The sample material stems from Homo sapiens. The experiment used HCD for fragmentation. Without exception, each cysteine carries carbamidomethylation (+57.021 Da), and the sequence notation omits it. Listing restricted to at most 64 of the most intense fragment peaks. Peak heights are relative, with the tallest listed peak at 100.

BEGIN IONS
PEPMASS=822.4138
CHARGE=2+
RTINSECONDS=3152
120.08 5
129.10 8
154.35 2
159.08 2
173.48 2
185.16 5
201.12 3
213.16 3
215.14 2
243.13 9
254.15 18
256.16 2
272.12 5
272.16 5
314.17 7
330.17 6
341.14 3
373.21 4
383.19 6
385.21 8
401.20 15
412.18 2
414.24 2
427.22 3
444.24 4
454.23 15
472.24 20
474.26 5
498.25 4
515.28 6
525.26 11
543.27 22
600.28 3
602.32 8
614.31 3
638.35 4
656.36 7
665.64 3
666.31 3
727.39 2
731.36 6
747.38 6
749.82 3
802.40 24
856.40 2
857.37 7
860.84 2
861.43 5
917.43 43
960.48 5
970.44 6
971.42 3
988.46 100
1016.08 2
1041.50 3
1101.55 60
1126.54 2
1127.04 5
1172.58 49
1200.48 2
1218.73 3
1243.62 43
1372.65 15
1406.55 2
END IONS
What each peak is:
474.26,y4
602.32,y5 +Q
731.36,y6 +E
802.40,y7 +A
917.43,y8 +D
988.46,y9 +A
1101.55,y10 +I
1172.58,y11 +A
1243.62,y12 +A
1372.65,y13 +E
159.08,b2 +AS
272.16,b3 +L
401.20,b4 +E
472.24,b5 +A
543.27,b6 +A
656.36,b7 +I
727.39,b8 +A
243.13,y2-H2O
970.44,y9-H2O
254.15,b3-H2O
383.19,b4-H2O
454.23,b5-H2O
525.26,b6-H2O
638.35,b7-H2O
373.21,a4
444.24,a5
515.28,a6
201.12,internal SL
272.12,internal EAA
314.17,internal LEA
330.17,internal SLE
385.21,internal LEAA
Peptide call: ASLEAAIADAEQRGEL
Reliability: almost certain
Modified residues: none
Elemental formula: C68H114N20O27
Precursor error: -1.9 ppm
Share of listed intensity explained: 83%
Bonds covered: 11 of 15
Protein's organism: Homo sapiens
Neutral mass: 1642.813 Da